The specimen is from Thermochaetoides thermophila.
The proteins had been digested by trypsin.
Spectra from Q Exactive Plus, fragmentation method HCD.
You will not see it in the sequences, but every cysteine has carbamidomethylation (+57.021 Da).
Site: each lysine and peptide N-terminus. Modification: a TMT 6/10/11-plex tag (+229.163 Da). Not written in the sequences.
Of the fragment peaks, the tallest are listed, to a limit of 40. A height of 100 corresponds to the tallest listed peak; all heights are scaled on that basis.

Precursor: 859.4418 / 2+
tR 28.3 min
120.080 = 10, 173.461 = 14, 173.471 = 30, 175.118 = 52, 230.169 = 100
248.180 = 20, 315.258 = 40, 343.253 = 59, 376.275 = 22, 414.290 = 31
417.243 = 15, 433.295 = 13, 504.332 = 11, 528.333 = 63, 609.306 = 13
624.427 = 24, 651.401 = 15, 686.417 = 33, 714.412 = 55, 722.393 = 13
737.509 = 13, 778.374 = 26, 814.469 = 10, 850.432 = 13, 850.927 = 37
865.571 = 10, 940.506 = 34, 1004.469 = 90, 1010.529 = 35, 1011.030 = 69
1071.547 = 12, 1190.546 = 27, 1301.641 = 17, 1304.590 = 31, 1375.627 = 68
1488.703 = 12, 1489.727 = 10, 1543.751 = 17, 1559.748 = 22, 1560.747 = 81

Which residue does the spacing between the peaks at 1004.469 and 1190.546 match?
Gap: 186.077 | Match: tryptophan (W) | Residue mass: 186.079

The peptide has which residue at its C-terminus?
Arginine (R)

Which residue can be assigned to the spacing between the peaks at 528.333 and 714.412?
The residue mass of tryptophan (W) is 186.079, which matches the gap of 186.079.

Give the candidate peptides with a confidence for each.
IANWPEMTEIER
Confidence in the match: confident

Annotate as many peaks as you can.
175.118: y1 | 230.169: cleaved tag | 315.258: a1 | 343.253: b1 | 414.290: b2 | 417.243: y3 | 528.333: b3 | 686.417: a4 | 714.412: b4 | 778.374: y6 | 850.432: p-H2O²⁺ | 850.927: p-NH3²⁺ | 940.506: b6 | 1004.469: y8 | 1071.547: b7 | 1190.546: y9 | 1301.641: b9 | 1304.590: y10 | 1375.627: y11 | 1543.751: b11